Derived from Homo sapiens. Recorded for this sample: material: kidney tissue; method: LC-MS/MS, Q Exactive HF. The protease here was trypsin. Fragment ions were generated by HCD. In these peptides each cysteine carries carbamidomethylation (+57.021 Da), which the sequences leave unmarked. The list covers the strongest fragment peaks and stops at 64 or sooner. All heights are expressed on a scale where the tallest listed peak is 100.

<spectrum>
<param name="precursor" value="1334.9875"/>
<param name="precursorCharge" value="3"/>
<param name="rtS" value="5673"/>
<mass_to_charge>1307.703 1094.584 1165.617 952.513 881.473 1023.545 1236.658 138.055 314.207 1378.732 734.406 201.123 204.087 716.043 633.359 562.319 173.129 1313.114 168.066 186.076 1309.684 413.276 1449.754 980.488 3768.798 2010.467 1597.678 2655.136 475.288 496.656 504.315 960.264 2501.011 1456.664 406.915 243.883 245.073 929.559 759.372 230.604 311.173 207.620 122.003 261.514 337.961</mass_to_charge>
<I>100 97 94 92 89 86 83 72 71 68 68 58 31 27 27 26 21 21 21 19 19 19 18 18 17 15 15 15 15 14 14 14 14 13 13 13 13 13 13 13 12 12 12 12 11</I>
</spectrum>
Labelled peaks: a2 (173.129) | b2 (201.123) | b3 (314.207) | b4 (413.276) | y4 (475.288) | y5 (562.319) | y6 (633.359) | y7 (734.406) | y8 (881.473) | y9 (952.513) | y10 (1023.545) | y11 (1094.584) | y12 (1165.617) | y13 (1236.658) | y14 (1307.703) | y15 (1378.732)
Putative IDs:
#1 TVLVTTNLAPHGGDLTEDNMETENAAAAAAAAFTASSQLK isolated at M+1 (prob. 85%)
#2 anything else (prob. 15%)
Modified residues: none; Monoisotopic mass: 4000.9324 Da; Share of listed intensity explained: 66%; Protein: Glucocorticoid modulatory element-binding protein 2 (GMEB2, Q9UKD1); Location: 33-72; Precursor neutral mass: 4001.941 Da (M+1 peak); Residues the ladder does not order: T1-V2, T5-A25, S37-K40